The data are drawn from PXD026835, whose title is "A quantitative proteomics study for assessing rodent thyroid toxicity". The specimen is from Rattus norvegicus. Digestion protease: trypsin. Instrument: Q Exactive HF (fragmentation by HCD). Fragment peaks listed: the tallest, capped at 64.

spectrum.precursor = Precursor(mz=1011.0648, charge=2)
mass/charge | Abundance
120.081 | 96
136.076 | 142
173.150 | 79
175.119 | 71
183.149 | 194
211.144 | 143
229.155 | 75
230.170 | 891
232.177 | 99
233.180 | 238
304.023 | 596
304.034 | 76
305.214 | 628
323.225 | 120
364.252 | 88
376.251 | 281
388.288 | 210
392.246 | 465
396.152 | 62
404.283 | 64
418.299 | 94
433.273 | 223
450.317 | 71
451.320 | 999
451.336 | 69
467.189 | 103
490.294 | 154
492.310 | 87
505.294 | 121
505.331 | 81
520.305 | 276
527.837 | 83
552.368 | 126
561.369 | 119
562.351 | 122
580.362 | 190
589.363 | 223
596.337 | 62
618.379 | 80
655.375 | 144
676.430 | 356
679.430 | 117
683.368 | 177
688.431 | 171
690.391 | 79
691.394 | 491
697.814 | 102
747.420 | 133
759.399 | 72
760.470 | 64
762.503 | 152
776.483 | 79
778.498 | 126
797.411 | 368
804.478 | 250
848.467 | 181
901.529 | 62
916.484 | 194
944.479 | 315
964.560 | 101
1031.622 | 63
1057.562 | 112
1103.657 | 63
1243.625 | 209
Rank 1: (tmtpro)-SQYNFIADVVEK(tmtpro)
Reliability: 99%
Chemical formula: C80[13C]14H147N17[15N]4O27
Error: +1.2 ppm
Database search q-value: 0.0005
Precursor neutral mass: 2020.115 Da
Residues the ladder does not order: A7-D8
Ions assigned:
451.320: y(1)
580.362: y(2)
679.430: y(3)
778.498: y(4)
964.560: y(6)
392.246: b(1)
520.305: b(2)
683.368: b(3)
797.411: b(4)
944.479: b(5)
1057.562: b(6)
1243.625: b(8)
562.351: y(2)-H2O
364.252: a(1)
492.310: a(2)
655.375: a(3)
916.484: a(5)
120.081: F immonium
136.076: Y immonium
305.214: whole tag